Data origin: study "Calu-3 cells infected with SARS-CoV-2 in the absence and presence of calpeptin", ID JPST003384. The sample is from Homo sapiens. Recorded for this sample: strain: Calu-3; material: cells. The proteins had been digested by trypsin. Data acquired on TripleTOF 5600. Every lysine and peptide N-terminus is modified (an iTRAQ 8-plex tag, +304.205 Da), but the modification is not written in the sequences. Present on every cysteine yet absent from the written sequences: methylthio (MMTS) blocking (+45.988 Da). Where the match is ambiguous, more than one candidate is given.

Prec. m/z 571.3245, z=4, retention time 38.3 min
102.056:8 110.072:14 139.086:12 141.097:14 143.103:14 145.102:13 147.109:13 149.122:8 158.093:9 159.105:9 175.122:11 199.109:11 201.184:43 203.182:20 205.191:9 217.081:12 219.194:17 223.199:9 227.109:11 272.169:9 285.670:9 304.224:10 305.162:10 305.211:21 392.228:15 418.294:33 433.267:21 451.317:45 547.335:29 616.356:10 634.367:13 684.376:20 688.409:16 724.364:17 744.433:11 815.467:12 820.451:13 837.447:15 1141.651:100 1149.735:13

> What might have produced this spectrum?
LESEGSPETLTNLRK, 99%

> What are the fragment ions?
cleaved tag = 305.211, b1 = 418.294, y1 = 451.317, b2 = 547.335, b3-H2O = 616.356, b3 = 634.367, y9^2 = 688.409, y7 = 1149.735

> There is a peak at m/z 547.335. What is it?
The m/z 547.335 peak is b2, meaning the first 2 residues (LE), charge 1+.

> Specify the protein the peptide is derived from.
Very-long-chain (3R)-3-hydroxyacyl-CoA dehydratase 3 (HACD3, Q9P035), residues 133 to 147.

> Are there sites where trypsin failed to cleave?
The enzyme failed to cut after R14, giving a count of 1.

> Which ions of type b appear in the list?
b1, b2 and b3.